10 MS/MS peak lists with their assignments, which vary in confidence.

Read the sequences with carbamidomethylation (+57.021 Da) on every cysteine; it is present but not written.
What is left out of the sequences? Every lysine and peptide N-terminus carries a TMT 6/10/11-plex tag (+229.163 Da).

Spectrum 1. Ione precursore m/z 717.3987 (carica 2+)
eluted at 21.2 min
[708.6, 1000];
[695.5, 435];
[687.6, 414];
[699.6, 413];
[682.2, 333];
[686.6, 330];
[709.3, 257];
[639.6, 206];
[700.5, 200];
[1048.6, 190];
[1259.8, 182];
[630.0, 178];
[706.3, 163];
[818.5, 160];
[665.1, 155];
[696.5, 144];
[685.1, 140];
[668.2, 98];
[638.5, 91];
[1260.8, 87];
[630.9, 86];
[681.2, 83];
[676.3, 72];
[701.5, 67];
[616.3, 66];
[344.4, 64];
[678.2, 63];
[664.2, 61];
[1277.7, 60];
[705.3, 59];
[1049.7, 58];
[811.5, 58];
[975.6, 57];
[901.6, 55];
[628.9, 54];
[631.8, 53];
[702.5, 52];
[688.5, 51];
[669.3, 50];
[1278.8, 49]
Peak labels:
m/z 616.3: b3
m/z 705.3: y7
m/z 708.6: parent-H2O(2+)
m/z 818.5: y8
m/z 901.6: b6
m/z 1048.6: y10
m/z 1049.7: y10 M+1
m/z 1259.8: b10
m/z 1260.8: b10 M+1
Proposed peptide: RTELTAATGER
Match confidence: 0.98
Could also be: nothing close
Explained intensity: 29%
Cleavages seen: 5 of 10

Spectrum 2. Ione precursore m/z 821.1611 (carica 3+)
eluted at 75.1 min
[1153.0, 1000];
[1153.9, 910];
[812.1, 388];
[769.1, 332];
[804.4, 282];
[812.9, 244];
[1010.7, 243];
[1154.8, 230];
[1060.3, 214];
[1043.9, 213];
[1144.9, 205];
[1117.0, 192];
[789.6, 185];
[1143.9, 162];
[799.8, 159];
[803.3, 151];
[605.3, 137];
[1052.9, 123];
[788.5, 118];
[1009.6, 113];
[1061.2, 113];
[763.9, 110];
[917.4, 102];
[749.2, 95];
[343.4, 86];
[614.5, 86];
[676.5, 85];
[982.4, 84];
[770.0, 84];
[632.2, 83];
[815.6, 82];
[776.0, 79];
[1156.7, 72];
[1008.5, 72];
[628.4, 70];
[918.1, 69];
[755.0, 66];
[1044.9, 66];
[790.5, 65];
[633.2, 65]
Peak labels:
m/z 343.4: b1
m/z 605.3: b7-H2O(2+)
m/z 614.5: b7(2+)
m/z 628.4: b4
m/z 917.4: y9(2+)
m/z 982.4: y10(2+)
m/z 1010.7: y11(2+)
m/z 1043.9: b12(2+)
m/z 1060.3: y12(2+)
Proposed peptide: LVGEIKEEEKNEK
Match confidence: 0.90
Could also be: nothing close
Explained intensity: 17%
Cleavages seen: 6 of 12

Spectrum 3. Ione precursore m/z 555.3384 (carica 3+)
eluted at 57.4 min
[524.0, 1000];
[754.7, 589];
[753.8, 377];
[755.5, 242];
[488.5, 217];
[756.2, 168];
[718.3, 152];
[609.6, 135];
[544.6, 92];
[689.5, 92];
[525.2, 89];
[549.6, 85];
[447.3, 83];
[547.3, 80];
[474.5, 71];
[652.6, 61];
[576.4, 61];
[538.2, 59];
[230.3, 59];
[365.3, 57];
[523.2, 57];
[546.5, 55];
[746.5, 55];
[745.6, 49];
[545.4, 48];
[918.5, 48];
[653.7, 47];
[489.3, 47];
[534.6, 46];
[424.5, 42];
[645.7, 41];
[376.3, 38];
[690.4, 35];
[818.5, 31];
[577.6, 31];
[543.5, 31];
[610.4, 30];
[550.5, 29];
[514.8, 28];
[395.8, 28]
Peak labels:
m/z 376.3: y1
m/z 447.3: y2
m/z 488.5: b4(2+)
m/z 544.6: b5(2+)
m/z 549.6: parent-H2O(3+)
m/z 576.4: y3
m/z 577.6: y3 M+1
m/z 609.6: b6(2+)
m/z 652.6: y7(2+)
m/z 689.5: y4
m/z 718.3: b2
Proposed peptide: MKQELEAK
Match confidence: 0.99
Could also be: nothing close
Explained intensity: 23%
Cleavages seen: 6 of 7

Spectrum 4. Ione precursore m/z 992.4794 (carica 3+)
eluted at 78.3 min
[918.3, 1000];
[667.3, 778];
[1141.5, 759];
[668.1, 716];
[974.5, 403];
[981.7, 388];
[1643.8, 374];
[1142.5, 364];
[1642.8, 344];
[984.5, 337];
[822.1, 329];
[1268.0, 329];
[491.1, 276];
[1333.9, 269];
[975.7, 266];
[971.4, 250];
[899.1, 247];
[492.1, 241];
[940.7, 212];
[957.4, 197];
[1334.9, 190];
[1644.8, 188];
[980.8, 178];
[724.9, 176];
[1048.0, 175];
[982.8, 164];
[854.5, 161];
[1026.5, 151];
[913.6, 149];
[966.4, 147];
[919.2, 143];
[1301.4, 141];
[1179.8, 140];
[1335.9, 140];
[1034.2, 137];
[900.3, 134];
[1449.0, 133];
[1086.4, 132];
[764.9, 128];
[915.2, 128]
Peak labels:
m/z 667.3: y11(2+)
m/z 724.9: y12(2+)
m/z 822.1: b12(2+)
m/z 899.1: b14(2+)
m/z 918.3: y15(2+)
m/z 981.7: y7
m/z 982.8: y7 M+1
m/z 1026.5: b7
m/z 1141.5: b8
m/z 1142.5: b8 M+1
m/z 1179.8: y9
m/z 1333.9: y11
m/z 1334.9: y11 M+1
m/z 1449.0: y12
m/z 1642.8: b12
m/z 1643.8: b12 M+1
Proposed peptide: GHETCPDDPCEDPGPTPPVQLAK
Match confidence: 0.90
Could also be: nothing close
Explained intensity: 52%
Cleavages seen: 6 of 22

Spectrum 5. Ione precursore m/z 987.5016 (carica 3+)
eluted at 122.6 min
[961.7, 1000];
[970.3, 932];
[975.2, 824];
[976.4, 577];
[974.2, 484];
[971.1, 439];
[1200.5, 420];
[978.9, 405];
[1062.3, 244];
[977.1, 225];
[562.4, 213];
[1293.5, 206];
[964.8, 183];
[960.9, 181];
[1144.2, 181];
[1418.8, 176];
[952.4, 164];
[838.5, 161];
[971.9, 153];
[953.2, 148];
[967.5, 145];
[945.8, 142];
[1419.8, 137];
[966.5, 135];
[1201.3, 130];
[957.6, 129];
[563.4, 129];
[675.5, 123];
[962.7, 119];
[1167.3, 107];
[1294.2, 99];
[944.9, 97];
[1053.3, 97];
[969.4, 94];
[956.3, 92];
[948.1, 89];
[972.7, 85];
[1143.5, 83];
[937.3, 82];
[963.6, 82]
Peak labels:
m/z 562.4: y2
m/z 675.5: y3
m/z 838.5: y4
m/z 1053.3: b19-H2O(2+)
m/z 1062.3: b19(2+)
m/z 1143.5: b20(2+)
m/z 1200.5: b21(2+)
m/z 1293.5: b22(2+) or y9-H2O
m/z 1418.8: b11
m/z 1419.8: b11 M+1
Proposed peptide: SSLSPDDQFLVSGSSDEAAYIWK
Match confidence: 0.60
Could also be: something else, 0.40

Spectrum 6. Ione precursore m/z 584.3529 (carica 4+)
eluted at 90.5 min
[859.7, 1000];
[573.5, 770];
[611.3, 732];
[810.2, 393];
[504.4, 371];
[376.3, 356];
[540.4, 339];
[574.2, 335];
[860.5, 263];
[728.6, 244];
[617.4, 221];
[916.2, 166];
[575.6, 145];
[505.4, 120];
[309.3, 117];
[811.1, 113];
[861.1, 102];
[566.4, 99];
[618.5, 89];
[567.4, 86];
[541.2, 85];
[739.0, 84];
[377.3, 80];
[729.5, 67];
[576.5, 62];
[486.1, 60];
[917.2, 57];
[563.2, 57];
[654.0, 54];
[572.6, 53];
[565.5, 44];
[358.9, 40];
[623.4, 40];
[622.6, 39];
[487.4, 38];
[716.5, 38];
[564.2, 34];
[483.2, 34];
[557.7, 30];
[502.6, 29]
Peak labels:
m/z 309.3: y3(2+)
m/z 358.9: y4(2+)
m/z 376.3: y1
m/z 377.3: y1 M+1
m/z 487.4: y2-NH3
m/z 504.4: y2
m/z 505.4: y2 M+1
m/z 540.4: y7(2+)
m/z 617.4: y3
m/z 618.5: y3 M+1
m/z 716.5: y4
m/z 728.6: b9(2+)
m/z 810.2: b10(2+)
m/z 859.7: b11(2+)
m/z 916.2: b12(2+)
Proposed peptide: LKETEPVEAYVIQK
Match confidence: 0.90
Could also be: nothing close
Explained intensity: 51%
Cleavages seen: 6 of 13

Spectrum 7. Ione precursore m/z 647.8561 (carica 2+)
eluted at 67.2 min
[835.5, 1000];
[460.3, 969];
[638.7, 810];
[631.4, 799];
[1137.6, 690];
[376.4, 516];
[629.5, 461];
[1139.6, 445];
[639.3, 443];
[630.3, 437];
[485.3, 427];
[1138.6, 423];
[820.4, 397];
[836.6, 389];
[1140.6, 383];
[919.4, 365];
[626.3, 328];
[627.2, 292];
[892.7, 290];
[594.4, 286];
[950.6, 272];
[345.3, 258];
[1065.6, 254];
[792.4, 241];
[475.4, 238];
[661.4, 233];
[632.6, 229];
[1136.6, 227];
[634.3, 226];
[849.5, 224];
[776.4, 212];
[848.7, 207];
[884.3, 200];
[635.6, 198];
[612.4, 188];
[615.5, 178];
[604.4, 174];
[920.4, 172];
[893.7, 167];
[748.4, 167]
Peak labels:
m/z 345.3: b1
m/z 376.4: y1
m/z 460.3: b2
m/z 475.4: y2
m/z 634.3: b4
m/z 638.7: parent-H2O(2+)
m/z 661.4: y3
m/z 748.4: y4
m/z 792.4: a5
m/z 820.4: b5
m/z 835.5: y5
m/z 836.6: y5 M+1
m/z 919.4: b6
m/z 920.4: b6 M+1
m/z 950.6: y6
Proposed peptide: DDSSWVK
Match confidence: 0.99
Could also be: nothing close
Explained intensity: 43%
Cleavages seen: 6 of 6

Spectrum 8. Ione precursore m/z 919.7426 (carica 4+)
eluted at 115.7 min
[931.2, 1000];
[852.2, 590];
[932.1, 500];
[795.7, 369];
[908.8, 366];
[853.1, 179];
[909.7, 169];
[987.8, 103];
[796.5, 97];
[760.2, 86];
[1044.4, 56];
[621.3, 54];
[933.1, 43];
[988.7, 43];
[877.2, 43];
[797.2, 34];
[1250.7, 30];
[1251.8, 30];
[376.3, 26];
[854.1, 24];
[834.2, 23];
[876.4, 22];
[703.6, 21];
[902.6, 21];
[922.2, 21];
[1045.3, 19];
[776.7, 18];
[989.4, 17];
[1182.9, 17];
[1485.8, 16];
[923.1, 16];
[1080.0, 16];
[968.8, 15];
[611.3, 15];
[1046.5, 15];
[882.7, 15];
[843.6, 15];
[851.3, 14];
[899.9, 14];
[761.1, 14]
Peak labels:
m/z 376.3: y1
m/z 621.3: y15(3+)
m/z 760.2: b12(2+)
m/z 795.7: b13(2+)
m/z 834.2: y13(2+)
m/z 852.2: b14(2+)
m/z 908.8: b15(2+)
m/z 931.2: y15(2+)
m/z 987.8: y16(2+)
m/z 1044.4: y17(2+)
m/z 1250.7: y9
m/z 1251.8: y9 M+1
Proposed peptide: TVEEGAETPVYLALLPPDATEPQGQLVHDK
Match confidence: 0.90
Could also be: nothing close
Explained intensity: 65%
Cleavages seen: 7 of 29

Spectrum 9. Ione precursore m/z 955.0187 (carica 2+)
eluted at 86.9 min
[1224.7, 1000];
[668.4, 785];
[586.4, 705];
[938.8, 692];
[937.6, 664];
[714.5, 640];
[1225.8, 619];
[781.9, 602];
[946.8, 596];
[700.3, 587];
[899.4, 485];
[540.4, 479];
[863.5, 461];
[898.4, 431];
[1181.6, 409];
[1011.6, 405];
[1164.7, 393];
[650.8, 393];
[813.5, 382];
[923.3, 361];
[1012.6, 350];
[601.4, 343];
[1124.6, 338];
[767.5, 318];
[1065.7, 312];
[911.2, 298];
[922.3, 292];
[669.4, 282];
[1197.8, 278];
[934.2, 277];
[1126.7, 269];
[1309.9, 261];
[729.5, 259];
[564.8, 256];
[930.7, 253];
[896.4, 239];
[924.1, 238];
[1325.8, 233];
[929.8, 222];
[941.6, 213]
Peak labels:
m/z 668.4: y5
m/z 669.4: y5 M+1
m/z 767.5: b5-H2O
m/z 898.4: y7
m/z 1011.6: y8 or b7
m/z 1124.6: y9
Proposed peptide: AENLQLLTENELHR
Match confidence: 0.90
Could also be: nothing close
Explained intensity: 15%
Cleavages seen: 3 of 13

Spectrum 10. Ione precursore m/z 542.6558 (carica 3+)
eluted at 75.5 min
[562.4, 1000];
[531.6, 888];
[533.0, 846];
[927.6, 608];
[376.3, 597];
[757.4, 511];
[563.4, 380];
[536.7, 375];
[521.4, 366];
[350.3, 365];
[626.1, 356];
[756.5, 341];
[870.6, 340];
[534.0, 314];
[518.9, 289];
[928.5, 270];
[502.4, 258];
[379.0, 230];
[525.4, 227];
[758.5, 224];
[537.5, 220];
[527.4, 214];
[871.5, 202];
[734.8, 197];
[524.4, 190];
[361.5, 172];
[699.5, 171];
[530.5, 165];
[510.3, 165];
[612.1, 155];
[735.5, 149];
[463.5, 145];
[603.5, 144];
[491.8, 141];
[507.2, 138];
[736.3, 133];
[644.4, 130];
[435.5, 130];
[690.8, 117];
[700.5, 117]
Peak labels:
m/z 350.3: y3(2+)
m/z 376.3: y1
m/z 435.5: y5(2+)
m/z 491.8: y6(2+)
m/z 533.0: b8(2+)
m/z 536.7: parent-H2O(3+)
m/z 562.4: y2
m/z 563.4: y2 M+1
m/z 626.1: b9(2+)
m/z 644.4: b4
m/z 699.5: y3
m/z 756.5: y4
m/z 757.4: b5
m/z 758.5: b5 M+1
m/z 870.6: b6
m/z 871.5: b6 M+1
m/z 927.6: b7
m/z 928.5: b7 M+1
Proposed peptide: AQQSLLGHWK
Match confidence: 0.99
Could also be: nothing close
Explained intensity: 58%
Cleavages seen: 6 of 9

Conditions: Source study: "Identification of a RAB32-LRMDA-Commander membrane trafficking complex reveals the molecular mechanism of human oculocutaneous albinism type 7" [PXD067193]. The material is from Homo sapiens. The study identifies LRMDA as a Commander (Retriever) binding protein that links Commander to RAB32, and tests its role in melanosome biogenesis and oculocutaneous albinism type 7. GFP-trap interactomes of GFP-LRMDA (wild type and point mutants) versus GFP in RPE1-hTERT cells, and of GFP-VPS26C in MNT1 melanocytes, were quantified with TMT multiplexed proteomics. Digestion was done with trypsin. Fragmentation: CID. Low-resolution MS/MS; allow 0.5 m/z on fragment masses.